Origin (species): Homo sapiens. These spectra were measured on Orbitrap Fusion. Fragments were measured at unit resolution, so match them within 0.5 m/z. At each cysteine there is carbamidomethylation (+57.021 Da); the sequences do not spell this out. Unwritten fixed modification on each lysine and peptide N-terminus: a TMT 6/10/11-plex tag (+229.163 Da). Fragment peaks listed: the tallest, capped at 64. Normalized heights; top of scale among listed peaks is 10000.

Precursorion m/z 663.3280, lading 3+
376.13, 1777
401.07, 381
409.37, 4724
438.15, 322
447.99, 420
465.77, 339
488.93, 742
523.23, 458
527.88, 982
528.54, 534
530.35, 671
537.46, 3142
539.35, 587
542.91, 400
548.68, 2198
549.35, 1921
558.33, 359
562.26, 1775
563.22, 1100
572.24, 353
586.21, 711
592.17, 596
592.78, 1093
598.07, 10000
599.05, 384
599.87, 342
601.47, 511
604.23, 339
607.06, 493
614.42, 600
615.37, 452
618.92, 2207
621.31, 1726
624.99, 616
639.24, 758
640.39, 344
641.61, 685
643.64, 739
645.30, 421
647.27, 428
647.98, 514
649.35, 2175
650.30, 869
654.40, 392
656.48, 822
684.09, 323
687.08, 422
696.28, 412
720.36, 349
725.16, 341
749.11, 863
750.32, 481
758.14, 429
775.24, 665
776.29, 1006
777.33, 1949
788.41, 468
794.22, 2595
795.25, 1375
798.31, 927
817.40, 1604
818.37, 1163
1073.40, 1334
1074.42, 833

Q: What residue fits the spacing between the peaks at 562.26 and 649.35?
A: A residue mass of 87.03, that of serine (S), matches the observed gap of 87.09.

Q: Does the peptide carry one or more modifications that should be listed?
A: Yes. Present: phosphorylation on S3 and phosphorylation on S7.

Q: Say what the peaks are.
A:
mz,ion
376.13,y1 +K
562.26,y2 +W
649.35,y3 +S
720.36,y4 +A
817.40,y5 +P
409.37,y5²⁺
465.77,y6²⁺ +L
549.35,y7²⁺ +S(+79.97)
598.07,y8²⁺ +P
794.22,b5
696.28,b5-H3PO4
776.29,b5-H2O
777.33,b5-NH3
1073.40,b8-H3PO4
537.46,b8-H3PO4²⁺
621.31,b10-H3PO4²⁺
650.30,y3 iso1
795.25,b5 iso1
1074.42,b8-H3PO4 iso1

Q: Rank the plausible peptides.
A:
* AQS(+79.97)PTPS(+79.97)LPASWK (prob. 95%)

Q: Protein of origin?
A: Synaptopodin-2 (SYNPO2, Q9UMS6), residues 900 to 912.